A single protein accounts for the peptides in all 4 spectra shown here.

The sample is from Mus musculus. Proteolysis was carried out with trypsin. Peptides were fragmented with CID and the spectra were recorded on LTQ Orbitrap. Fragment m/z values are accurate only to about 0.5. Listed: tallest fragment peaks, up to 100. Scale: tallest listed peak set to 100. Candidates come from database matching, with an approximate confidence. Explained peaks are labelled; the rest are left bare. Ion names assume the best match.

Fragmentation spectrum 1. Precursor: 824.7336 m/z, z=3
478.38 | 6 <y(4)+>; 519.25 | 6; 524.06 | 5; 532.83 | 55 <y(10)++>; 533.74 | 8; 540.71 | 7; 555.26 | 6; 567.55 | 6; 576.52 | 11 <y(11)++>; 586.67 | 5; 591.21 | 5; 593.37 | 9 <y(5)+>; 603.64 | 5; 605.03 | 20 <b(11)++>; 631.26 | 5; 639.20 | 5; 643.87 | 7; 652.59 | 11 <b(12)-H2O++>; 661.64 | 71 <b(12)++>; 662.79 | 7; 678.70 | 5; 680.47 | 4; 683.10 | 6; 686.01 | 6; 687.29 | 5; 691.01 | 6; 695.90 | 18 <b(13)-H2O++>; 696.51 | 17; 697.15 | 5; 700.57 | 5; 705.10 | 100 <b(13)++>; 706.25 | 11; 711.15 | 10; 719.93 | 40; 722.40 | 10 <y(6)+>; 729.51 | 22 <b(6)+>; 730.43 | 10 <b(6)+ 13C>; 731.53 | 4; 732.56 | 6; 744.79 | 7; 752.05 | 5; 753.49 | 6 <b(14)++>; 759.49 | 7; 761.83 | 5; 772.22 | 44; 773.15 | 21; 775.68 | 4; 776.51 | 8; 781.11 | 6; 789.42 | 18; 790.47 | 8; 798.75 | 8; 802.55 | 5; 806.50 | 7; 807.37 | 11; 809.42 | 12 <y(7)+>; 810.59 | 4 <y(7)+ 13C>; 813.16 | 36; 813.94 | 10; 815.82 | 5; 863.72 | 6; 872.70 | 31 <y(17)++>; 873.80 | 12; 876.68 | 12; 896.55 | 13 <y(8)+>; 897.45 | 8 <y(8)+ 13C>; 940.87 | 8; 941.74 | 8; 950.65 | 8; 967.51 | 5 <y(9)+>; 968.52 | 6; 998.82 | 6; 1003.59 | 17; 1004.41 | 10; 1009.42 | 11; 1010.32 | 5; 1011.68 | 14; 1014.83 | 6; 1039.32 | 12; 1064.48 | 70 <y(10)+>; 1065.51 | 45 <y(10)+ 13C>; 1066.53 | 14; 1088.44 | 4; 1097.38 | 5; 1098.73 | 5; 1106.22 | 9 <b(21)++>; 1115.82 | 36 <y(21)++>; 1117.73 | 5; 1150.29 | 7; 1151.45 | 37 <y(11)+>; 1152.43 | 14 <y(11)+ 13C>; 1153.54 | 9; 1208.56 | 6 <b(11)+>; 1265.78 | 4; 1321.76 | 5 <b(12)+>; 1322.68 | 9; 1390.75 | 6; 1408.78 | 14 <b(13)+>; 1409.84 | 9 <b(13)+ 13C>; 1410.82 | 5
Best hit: LETTQRPGPEVLSPASSEDSESR, probability 99%

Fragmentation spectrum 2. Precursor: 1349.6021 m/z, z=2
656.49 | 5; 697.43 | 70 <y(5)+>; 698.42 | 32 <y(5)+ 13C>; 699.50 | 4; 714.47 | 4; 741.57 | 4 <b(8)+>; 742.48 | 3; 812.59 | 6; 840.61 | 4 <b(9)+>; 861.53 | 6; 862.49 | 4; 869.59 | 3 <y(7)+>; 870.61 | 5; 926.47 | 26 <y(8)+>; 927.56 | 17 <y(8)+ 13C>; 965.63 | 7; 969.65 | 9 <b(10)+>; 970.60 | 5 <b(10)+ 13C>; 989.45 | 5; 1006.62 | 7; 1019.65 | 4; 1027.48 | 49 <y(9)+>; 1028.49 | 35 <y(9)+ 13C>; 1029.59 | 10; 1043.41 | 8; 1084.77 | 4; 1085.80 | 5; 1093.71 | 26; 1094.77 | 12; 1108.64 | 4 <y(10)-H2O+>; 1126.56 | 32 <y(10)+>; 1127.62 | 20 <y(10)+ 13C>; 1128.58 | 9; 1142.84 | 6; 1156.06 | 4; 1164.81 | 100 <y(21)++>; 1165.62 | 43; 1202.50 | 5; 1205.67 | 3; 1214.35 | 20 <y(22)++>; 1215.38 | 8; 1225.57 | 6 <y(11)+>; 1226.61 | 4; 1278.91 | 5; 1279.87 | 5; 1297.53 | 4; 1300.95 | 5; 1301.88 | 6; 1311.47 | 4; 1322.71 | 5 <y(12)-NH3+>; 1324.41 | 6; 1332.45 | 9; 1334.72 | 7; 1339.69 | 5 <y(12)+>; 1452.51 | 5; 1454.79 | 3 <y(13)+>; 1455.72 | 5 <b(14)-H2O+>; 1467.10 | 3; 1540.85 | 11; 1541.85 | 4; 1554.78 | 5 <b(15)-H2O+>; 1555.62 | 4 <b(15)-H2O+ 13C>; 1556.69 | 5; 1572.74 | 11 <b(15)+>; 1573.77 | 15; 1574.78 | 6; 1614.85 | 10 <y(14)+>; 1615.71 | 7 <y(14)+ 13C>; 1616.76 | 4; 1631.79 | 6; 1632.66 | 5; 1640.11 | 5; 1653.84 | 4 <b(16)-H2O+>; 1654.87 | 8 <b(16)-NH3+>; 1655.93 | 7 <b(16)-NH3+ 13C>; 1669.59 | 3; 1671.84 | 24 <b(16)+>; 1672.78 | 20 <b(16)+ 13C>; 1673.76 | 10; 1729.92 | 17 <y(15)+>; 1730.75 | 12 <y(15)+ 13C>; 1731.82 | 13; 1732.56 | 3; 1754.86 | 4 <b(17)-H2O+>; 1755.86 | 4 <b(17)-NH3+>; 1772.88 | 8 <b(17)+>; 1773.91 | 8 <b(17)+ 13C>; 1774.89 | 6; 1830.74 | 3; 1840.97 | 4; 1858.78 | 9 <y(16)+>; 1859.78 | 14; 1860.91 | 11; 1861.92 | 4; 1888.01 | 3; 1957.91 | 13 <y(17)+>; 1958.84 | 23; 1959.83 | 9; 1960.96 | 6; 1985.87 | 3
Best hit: AAEVPSSVVEDC(+57.02)DNVVTGGDPFYDR, probability 99%

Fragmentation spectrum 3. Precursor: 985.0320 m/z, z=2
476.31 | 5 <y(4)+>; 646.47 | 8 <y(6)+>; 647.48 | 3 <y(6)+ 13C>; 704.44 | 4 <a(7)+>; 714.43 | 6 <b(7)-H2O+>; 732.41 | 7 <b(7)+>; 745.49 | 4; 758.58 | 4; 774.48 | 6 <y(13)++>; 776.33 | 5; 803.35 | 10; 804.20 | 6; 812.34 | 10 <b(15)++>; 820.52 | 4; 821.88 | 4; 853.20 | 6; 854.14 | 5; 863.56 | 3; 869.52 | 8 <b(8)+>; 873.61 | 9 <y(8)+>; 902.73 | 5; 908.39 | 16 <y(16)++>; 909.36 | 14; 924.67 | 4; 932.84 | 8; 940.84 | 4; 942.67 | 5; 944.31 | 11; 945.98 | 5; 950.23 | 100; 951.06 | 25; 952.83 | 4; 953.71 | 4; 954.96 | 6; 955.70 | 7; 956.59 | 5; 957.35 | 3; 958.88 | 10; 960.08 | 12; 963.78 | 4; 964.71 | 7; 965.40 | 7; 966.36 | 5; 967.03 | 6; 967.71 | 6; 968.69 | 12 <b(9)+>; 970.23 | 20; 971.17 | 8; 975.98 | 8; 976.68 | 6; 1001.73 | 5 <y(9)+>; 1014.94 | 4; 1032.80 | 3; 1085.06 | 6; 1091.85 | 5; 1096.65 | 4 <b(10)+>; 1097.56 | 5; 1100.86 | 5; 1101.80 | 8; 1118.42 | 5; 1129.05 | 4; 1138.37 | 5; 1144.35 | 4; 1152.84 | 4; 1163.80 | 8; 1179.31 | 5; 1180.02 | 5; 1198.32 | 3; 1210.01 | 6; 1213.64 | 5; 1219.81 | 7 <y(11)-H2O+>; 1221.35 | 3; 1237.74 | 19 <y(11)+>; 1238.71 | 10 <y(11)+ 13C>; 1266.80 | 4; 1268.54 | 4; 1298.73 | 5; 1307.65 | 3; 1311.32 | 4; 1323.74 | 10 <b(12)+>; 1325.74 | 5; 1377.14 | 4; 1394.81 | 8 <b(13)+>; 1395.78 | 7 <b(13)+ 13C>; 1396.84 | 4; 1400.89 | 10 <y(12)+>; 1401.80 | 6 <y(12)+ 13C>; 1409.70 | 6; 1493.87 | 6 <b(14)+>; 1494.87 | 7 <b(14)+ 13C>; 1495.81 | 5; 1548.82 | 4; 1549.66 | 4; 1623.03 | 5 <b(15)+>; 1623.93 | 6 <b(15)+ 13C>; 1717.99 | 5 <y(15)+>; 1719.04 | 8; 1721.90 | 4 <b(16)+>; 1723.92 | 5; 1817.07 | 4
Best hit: GPPLGFYHVQNIAVEVTK, probability 99%

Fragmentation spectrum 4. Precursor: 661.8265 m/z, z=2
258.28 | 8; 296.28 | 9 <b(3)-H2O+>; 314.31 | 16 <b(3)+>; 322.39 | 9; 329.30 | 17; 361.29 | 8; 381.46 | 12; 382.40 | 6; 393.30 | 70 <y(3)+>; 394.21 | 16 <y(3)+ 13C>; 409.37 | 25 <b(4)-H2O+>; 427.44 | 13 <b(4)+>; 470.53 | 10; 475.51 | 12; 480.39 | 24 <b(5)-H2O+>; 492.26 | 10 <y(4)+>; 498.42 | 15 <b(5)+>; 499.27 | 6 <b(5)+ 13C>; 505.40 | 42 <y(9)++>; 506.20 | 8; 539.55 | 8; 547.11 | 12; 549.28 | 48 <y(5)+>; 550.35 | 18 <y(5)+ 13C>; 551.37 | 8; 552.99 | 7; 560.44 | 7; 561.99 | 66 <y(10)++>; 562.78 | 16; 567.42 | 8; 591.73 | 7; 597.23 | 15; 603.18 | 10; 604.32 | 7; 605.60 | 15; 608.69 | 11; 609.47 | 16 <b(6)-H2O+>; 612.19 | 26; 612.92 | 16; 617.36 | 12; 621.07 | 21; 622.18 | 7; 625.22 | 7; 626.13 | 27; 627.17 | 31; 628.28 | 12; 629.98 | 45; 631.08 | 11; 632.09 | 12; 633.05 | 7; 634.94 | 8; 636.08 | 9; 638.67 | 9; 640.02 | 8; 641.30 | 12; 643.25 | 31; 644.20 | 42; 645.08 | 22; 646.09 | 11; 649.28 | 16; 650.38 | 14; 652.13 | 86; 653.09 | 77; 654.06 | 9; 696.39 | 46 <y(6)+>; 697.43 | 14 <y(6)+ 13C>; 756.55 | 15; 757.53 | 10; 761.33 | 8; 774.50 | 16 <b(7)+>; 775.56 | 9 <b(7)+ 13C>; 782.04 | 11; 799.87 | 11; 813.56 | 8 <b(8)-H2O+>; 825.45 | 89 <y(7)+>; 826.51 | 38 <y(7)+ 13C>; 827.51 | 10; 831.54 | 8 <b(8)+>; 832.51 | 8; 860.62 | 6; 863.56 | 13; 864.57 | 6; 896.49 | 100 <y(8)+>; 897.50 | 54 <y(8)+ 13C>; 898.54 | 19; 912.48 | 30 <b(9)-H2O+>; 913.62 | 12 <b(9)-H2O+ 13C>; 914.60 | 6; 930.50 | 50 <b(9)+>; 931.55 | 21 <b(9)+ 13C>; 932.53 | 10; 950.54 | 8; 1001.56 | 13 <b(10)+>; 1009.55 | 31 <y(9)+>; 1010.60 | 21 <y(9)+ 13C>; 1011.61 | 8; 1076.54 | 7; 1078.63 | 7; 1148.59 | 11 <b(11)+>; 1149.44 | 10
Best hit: EALLAEM(+15.99)GVAM(+15.99)R, probability 99%

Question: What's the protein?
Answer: Kinesin-like protein KIF1A (Kif1a, P33173).